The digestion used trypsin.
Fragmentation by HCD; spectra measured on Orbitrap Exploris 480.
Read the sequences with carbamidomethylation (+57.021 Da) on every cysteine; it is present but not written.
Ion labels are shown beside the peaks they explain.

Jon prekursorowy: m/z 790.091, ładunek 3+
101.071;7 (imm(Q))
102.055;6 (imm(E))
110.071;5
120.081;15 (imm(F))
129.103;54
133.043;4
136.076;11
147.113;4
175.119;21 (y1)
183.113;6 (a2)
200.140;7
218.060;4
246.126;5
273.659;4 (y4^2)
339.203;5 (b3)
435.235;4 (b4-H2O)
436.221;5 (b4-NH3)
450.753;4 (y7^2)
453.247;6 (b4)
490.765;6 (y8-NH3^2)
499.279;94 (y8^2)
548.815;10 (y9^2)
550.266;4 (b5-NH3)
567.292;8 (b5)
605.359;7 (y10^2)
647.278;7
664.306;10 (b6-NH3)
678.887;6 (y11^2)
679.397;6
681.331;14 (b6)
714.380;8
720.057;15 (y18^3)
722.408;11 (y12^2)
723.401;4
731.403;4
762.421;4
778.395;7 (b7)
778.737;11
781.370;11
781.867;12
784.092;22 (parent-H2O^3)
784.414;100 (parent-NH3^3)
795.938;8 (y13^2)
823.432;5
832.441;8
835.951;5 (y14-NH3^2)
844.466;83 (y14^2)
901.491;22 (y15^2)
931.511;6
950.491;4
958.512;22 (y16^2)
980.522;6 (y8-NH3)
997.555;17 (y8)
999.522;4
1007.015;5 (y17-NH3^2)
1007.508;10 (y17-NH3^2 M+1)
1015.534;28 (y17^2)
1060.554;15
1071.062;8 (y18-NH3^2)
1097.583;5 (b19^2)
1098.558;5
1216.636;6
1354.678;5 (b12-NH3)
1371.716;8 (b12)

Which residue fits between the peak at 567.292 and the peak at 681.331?
The distance between the peaks is 114.039, which fits the residue mass of asparagine (N), 114.043.

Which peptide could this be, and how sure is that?
* (-17.03)-QVKNNNPFSFLVPPKESQRR [0.99]